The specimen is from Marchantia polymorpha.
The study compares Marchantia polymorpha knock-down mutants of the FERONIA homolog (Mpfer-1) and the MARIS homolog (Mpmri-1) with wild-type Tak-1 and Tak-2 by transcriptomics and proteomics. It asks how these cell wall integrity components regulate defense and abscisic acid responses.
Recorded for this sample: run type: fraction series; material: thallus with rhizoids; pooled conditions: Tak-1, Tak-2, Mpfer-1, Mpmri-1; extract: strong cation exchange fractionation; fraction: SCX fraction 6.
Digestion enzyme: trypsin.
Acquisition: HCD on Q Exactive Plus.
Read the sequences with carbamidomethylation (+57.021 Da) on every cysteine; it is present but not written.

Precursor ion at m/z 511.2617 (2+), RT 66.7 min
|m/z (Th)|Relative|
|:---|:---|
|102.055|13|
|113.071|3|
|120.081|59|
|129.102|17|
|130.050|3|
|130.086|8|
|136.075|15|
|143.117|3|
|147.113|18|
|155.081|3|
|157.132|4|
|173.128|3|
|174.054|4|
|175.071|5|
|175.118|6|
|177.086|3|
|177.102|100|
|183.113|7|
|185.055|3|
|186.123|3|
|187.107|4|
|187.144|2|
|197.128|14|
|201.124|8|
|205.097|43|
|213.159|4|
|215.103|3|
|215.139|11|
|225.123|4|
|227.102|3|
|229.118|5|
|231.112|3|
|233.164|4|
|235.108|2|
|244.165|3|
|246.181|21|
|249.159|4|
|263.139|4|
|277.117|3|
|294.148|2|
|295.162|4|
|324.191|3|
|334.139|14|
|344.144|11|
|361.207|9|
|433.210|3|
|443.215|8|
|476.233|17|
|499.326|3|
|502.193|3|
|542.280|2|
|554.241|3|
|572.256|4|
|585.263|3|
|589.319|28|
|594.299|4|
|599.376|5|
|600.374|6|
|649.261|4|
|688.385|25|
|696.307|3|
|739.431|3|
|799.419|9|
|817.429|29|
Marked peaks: 177.102 a2, 120.081 Imm-F, 205.097 b2, 817.429 y7, 589.319 y5, 688.385 y6, 246.181 y2, 147.113 y1, 129.102 y1-H2O, 476.233 y4, 334.139 b3, 102.055 Imm-E, 344.144 int(IDD), 799.419 y7-H2O, 361.207 y3, 443.215 int(VIDD), 201.124 int(EV-CO), 130.086 y1-NH3, 229.118 int(EV), 295.162 y5++, 187.107 int(DV-CO), 213.159 int(VI), 215.103 int(DV), 277.117 int(FE), 433.210 b4
Suggested sequence: GFEVIDDVK
Chance of being right: 0.99
Formula: C46H72N10O16 | Monoisotopic mass: 1020.5128 Da | Precursor error: -3.8 ppm | Share of listed intensity explained: 74% | Bond coverage: 7 of 8 | Order not shown by the fragments: G1-F2